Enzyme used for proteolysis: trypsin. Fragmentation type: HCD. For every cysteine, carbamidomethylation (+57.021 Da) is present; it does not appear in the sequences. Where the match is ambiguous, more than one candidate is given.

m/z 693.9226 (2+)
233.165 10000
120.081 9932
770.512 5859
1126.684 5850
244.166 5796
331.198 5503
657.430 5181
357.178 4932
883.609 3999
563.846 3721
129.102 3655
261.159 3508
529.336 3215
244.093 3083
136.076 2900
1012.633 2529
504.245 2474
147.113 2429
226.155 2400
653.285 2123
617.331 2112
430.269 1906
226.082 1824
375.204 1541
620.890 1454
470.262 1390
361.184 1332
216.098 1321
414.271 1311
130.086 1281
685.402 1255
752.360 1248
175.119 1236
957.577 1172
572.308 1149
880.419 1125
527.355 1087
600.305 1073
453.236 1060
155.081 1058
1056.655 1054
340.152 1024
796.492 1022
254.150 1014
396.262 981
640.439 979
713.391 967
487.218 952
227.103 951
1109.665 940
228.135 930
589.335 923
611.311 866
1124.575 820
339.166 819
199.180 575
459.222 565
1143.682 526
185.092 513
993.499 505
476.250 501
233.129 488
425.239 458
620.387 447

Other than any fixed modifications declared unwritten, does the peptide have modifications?
Modifications to report: none.

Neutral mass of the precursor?
Subtract 1.00728 from the m/z and multiply the result by 2: 1385.831 Da.

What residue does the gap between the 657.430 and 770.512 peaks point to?
Here the gap is 113.082, a match for leucine or isoleucine (L/I) with its residue mass of 113.084.

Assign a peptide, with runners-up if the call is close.
FLNELIKVVSPK
Assignment confidence: very high

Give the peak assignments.
immonium F = 120.08; y1-H2O = 129.10; y1-NH3 = 130.09; y1 = 147.11; internal-SP = 185.09; internal-NE-CO = 216.10; internal-NE-H2O = 226.08; y2-H2O = 226.16; internal-LN = 228.14; a2 = 233.17; internal-NE = 244.09; y2 = 244.17; b2 = 261.16; y3 = 331.20; internal-LNE-H2O = 339.17; internal-LNE = 357.18; b3 = 375.20; internal-KVVS = 414.27; y4 = 430.27; internal-LNEL = 470.26; a4 = 476.25; b4-NH3 = 487.22; b4 = 504.25; y5 = 529.34; y10++ = 563.85; a5 = 589.34; b5-NH3 = 600.31; b5 = 617.33; y11++ = 620.39; y6 = 657.43; p-NH3++ = 685.40; b6-NH3 = 713.39; y7 = 770.51; y8 = 883.61; b8 = 957.58; y9 = 1012.63; b9 = 1056.66; y10-NH3 = 1109.67; y10 = 1126.68; b10 = 1143.68

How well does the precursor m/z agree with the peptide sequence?
Calc. m/z 693.9214, error +1.7 ppm.

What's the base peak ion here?
At m/z 233.165: a2, corresponding to the first 2 residues (FL), charge 1+, minus CO.